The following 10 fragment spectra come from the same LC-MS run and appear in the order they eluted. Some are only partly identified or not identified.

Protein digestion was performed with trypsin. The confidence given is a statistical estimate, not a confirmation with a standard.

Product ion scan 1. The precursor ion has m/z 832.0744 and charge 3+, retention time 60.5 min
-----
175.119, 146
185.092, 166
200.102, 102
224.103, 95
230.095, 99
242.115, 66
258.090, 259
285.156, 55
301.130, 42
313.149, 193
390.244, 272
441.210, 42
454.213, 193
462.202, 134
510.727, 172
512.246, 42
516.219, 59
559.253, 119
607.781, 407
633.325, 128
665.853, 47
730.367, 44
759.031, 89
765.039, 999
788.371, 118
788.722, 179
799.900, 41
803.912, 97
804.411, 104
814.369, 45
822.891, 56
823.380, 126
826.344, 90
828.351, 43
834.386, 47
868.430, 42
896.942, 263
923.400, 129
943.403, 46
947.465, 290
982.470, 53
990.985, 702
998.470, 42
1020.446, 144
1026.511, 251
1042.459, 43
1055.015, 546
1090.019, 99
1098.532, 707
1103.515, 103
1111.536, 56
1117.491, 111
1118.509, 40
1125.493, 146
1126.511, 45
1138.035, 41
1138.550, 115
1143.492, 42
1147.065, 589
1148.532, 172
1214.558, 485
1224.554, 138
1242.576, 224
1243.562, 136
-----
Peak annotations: 175.12 y1, 390.24 y3, 633.33 y5, 665.85 y11++, 730.37 y12++, 803.91 y13++, 868.43 y14++, 896.94 y15++, 947.47 y16++, 990.99 y17++, 1026.51 y18++, 1055.02 y19++, 1098.53 y20++, 1147.07 y21++, 765.04 y21+++, 788.72 y22+++, 200.10 b3, 441.21 b6, 512.25 b7, 982.47 y17-NH3++, 1090.02 y20-NH3++, 1138.04 y21-H2O++, 1138.55 y21-NH3++, 185.09 int. PS, 224.10 int. PSG-H2O, 242.12 int. PSG, 313.15 int. APSG, 804.41 y13++ iso1
Suggested sequence: GAAPSGASTGEFEALELRDQDKSR selected as M+2 - 99%
PTMs: none | Precursor neutral mass: 2493.201 Da (M+2 peak)

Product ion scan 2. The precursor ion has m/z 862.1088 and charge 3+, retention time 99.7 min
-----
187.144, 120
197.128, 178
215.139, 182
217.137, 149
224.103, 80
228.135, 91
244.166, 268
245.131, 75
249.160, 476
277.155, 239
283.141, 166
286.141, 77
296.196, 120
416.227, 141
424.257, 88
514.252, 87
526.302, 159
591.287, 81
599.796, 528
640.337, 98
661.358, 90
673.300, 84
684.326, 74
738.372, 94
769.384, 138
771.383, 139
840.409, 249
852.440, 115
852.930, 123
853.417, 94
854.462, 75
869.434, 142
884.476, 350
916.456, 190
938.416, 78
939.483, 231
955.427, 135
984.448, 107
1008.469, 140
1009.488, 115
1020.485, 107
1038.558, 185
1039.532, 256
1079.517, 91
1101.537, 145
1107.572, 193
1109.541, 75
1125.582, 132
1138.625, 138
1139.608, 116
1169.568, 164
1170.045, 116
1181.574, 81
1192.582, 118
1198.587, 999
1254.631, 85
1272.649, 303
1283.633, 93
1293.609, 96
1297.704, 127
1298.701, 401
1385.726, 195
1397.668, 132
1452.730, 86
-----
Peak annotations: 244.17 y2, 526.30 y5, 640.34 y6, 769.38 y7, 916.46 y8, 1101.54 y10, 1198.59 y11, 599.80 y11++, 514.25 b5, 771.38 b7, 884.48 b8, 1038.56 b10, 1125.58 b11, 1272.65 b12, 1385.73 b13, 1181.57 y11-NH3, 591.29 y11-NH3++, 1107.57 b11-H2O, 1254.63 b12-H2O, 283.14 int. PGQ
Suggested sequence: AEELAKEIPGSFIPGQFENPANPK selected as M+1 - 99%
PTMs: none | Precursor neutral mass: 2583.305 Da (M+1 peak)

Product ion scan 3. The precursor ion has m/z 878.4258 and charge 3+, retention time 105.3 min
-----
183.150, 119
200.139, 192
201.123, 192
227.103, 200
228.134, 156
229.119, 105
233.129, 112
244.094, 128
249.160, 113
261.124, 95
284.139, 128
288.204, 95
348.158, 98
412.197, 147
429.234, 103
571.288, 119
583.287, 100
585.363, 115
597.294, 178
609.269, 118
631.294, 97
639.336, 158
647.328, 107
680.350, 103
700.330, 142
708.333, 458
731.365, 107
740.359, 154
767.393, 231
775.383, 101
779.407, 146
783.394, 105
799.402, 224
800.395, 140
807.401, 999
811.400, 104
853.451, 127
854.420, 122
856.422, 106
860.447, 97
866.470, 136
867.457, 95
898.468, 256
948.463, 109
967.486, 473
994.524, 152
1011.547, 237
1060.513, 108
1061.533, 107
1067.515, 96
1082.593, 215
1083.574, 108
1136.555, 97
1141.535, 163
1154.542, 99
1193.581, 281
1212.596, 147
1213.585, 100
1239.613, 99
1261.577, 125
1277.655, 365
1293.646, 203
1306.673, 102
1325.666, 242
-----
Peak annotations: 284.14 y4++, 680.35 y5, 767.39 y6, 866.47 y7, 994.52 y8, 1277.66 y10, 639.34 y10++, 740.36 y11++, 708.33 b7, 807.40 b8, 1067.52 b10, 1154.54 b11, 731.37 y11-H2O++, 775.38 y12-NH3++, 856.42 y13-H2O++, 1136.56 b11-H2O, 779.41 a8, 348.16 int. PYS, 412.20 int. PWQ
Suggested sequence: VVHGEDAVPYSW(ox)PWQVSLQYEK - 25%; alternatively VVHGEDAVPYSWPW(ox)QVSLQYEK - 10%
The site of the modification is ambiguous.
Precursor neutral mass: 2632.256 Da

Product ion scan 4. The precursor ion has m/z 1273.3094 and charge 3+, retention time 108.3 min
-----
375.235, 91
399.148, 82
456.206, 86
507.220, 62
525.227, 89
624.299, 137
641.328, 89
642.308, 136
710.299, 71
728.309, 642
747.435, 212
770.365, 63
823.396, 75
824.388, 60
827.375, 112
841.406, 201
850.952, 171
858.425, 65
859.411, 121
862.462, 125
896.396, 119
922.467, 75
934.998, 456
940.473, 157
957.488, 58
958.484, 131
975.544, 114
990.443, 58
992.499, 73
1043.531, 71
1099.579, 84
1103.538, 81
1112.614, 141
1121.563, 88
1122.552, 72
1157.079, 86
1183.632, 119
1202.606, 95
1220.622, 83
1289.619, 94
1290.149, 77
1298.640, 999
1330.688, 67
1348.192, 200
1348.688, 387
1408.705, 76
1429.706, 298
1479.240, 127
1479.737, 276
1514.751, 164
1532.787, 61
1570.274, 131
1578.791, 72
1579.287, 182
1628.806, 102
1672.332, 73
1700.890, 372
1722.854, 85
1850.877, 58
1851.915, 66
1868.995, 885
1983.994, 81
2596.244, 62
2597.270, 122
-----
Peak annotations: 375.24 y3, 747.44 y7, 862.46 y8, 975.54 y9, 1112.61 y10, 1183.63 y11, 1330.69 y12, 1532.79 y14, 1700.89 y16, 850.95 y16++, 1869.00 y18, 935.00 y18++, 1983.99 y19, 992.50 y19++, 1099.58 y21++, 1157.08 y22++, 2596.24 y25, 1298.64 y25++, 1348.19 y26++, 1429.71 y27++, 1479.24 y28++, 1514.75 y29++, 1578.79 y30++, 859.41 b9, 958.48 b10, 1121.56 b11, 1220.62 b12, 1289.62 y25-H2O++, 1290.15 y25-NH3++, 1570.27 y30-NH3++, 456.21 b5-H2O, 642.31 b7-H2O, 770.37 b8-H2O, 841.41 b9-H2O, 940.47 b10-H2O, 1103.54 b11-H2O, 1202.61 b12-H2O, 399.15 int. PADD, 1348.69 y26++ iso1, 1479.74 y28++ iso1, 1579.29 y30++ iso1
Suggested sequence: EGSVTSVQAVYVPADDLTDPAPATTFAHLDATTVLSR selected as M+2 - 99%
PTMs: none | Precursor neutral mass: 3816.906 Da (M+2 peak)

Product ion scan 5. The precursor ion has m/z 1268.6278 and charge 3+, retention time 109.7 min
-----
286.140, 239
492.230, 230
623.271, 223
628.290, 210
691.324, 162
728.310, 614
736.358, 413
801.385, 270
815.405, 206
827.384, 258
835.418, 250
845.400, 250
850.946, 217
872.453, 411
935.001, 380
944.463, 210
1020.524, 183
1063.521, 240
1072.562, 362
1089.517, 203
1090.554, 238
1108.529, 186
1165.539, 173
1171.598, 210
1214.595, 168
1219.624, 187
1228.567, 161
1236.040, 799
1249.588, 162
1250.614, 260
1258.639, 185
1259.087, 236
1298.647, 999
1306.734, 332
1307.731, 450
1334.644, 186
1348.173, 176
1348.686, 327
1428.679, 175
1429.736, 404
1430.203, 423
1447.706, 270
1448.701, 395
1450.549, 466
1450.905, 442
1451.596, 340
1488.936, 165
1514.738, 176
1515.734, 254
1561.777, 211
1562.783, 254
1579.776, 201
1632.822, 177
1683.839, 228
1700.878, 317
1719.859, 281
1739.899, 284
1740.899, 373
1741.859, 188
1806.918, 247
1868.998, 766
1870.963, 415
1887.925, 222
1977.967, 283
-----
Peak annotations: 1700.88 y16, 850.95 y16++, 1869.00 y18, 935.00 y18++, 1214.60 y23++, 1298.65 y25++, 1348.17 y26++, 1429.74 y27++, 1514.74 y29++, 845.40 b9, 944.46 b10, 1683.84 y16-NH3, 1090.55 y21-H2O++, 1806.92 y35-NH3++, 628.29 b7-H2O, 827.38 b9-H2O, 1089.52 b11-H2O, 1348.69 y26++ iso1
Suggested sequence: DGSVTSVQAVYVPADDLTDPAPATTFAHLDATTVLSR selected as M+2 - 60%
Precursor neutral mass: 3802.862 Da (M+2 peak)

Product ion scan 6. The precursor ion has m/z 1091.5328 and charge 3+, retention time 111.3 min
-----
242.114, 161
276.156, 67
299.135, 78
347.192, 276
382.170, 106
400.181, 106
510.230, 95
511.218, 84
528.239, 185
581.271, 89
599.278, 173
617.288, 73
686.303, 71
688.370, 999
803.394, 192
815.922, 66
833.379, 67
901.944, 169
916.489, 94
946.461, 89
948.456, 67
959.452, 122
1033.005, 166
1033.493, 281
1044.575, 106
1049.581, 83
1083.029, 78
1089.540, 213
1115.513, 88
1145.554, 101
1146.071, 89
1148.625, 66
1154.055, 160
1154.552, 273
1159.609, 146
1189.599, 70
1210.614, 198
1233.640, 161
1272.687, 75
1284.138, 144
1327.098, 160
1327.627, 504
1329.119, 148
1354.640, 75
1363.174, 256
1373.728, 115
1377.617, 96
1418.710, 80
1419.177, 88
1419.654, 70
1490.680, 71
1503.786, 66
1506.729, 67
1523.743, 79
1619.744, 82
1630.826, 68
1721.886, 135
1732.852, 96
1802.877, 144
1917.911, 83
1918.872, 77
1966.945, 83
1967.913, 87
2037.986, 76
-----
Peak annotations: 276.16 y2, 347.19 y3, 688.37 y6, 803.39 y7, 916.49 y8, 1044.58 y9, 1159.61 y10, 1272.69 y11, 1373.73 y12, 1630.83 y14, 815.92 y14++, 1802.88 y16, 901.94 y16++, 1917.91 y17, 959.45 y17++, 1033.01 y18++, 1089.54 y19++, 1154.06 y20++, 1210.61 y21++, 1284.14 y22++, 1327.63 y23++, 1363.17 y24++, 617.29 b7, 1145.55 y20-NH3++, 1354.64 y24-NH3++, 1418.71 y25-NH3++, 242.11 b3-H2O, 299.14 b4-H2O, 400.18 b5-H2O, 528.24 b6-H2O, 599.28 b7-H2O, 686.30 b8-H2O, 833.38 b9-H2O, 946.46 b10-H2O, 1154.55 y20++ iso1
Suggested sequence: GTTGTQASFLELFDGDQETIDKIDPMIAEK selected as M+2 - 99%
PTMs: none | Precursor neutral mass: 3271.577 Da (M+2 peak)

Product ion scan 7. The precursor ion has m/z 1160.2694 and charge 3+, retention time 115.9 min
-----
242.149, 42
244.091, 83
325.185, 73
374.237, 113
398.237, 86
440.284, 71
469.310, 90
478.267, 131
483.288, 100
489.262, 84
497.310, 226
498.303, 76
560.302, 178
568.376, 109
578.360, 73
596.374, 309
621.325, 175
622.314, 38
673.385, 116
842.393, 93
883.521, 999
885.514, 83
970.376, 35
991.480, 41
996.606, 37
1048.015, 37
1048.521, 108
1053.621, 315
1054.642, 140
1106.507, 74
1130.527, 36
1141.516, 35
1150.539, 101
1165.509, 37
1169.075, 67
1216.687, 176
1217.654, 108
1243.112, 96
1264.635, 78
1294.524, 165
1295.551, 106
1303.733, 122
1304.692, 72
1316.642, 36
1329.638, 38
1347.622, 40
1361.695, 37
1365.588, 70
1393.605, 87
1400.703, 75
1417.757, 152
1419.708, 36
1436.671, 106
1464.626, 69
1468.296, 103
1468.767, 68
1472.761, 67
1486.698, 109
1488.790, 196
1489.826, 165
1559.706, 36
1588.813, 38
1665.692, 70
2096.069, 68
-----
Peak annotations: 374.24 y4, 489.26 y5, 560.30 y6, 673.39 y7, 883.52 y9, 996.61 y10, 1053.62 y11, 1216.69 y12, 1303.73 y13, 1417.76 y14, 1488.79 y15, 440.28 b5, 497.31 b6, 596.37 b7, 578.36 b7-H2O, 469.31 a6, 568.38 a7, 242.15 int. AGI, 244.09 int. ADG, 325.19 int. VPQ
Suggested sequence: VVAGIGVPQVTAVMDC(cam)YEVANSYGIPIIADGGIK selected as M+2 - 90%
PTMs: carbamidomethylation on C16 | Precursor neutral mass: 3477.786 Da (M+2 peak)

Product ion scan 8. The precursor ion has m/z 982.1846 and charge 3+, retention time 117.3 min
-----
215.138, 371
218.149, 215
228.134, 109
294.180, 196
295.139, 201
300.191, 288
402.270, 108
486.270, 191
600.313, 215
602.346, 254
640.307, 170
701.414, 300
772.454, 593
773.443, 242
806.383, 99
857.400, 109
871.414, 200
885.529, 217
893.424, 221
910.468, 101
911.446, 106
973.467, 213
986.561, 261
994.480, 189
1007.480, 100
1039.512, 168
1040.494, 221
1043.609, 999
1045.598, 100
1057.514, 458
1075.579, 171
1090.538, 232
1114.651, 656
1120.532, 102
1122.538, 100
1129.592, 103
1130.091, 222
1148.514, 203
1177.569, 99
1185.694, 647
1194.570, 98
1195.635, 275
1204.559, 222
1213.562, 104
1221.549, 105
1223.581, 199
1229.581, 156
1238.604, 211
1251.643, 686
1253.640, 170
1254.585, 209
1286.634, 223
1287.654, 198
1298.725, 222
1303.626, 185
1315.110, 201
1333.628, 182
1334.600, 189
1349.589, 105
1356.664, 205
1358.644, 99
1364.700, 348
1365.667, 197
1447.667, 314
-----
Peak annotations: 218.15 y2, 402.27 y4, 602.35 y6, 701.41 y7, 772.45 y8, 885.53 y9, 1043.61 y11, 1114.65 y12, 1185.69 y13, 300.19 b3, 486.27 b4, 600.31 b5, 1057.51 b10, 1333.63 b12, 1447.67 b13, 640.31 b6-NH3, 1039.51 b10-H2O, 1040.49 b10-NH3, 215.14 int. TL
Suggested sequence: TVVWNGPM(ox)GVFENPTLAAGTLAVAEALAK selected as M+1 - 90%; alternatively TVVWNGP(ox)MGVFENPTLAAGTLAVAEALAK selected as M+1 - 5%
The site of the modification is ambiguous.
PTMs: oxidation on M8 | Precursor neutral mass: 2943.532 Da (M+1 peak)

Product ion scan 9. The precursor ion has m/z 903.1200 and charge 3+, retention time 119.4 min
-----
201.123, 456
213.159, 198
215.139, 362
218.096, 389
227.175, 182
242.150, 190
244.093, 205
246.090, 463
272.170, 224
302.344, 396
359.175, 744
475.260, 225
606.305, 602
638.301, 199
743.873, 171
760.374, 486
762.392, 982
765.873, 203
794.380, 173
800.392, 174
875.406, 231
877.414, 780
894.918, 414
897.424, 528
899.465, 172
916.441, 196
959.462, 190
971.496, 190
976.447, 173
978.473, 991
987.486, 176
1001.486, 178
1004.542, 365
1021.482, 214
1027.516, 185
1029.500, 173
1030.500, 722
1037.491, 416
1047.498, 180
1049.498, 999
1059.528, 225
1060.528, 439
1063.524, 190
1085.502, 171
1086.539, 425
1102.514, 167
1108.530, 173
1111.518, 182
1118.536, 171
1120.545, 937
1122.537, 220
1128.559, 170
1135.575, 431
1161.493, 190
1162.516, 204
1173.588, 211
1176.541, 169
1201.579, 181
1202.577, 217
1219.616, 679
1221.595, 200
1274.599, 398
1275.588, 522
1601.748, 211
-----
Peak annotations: nothing assigned
Suggested sequence: no reliable match
Precursor neutral mass: 2706.338 Da

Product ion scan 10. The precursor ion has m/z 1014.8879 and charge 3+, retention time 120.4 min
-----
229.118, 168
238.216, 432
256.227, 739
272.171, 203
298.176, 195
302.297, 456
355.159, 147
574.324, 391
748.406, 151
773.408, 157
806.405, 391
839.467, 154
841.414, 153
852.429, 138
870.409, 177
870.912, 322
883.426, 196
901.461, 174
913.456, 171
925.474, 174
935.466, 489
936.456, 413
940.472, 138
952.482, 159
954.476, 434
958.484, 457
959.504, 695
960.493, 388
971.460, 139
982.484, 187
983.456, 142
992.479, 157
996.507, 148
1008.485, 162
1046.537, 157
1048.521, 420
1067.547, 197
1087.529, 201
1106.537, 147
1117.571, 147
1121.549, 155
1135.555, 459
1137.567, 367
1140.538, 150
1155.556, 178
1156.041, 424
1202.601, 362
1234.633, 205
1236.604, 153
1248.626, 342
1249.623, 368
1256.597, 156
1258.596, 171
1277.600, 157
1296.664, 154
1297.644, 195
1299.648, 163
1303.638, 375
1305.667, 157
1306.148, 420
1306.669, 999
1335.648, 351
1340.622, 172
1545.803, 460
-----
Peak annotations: 574.32 y6, 806.41 y8, 935.47 y9, 1048.52 y10, 1135.56 y11, 1248.63 y12, 1545.80 y15, 773.41 y15++, 841.41 b10, 954.48 b11, 1067.55 b12, 1117.57 y11-H2O, 1234.63 y24-NH3++, 936.46 b11-H2O, 1249.62 y12 iso1
Suggested sequence: LAGDAGAGDILLLDVTPLSLSIETMGGIATR selected as M+2 - 60%
Precursor neutral mass: 3041.642 Da (M+2 peak)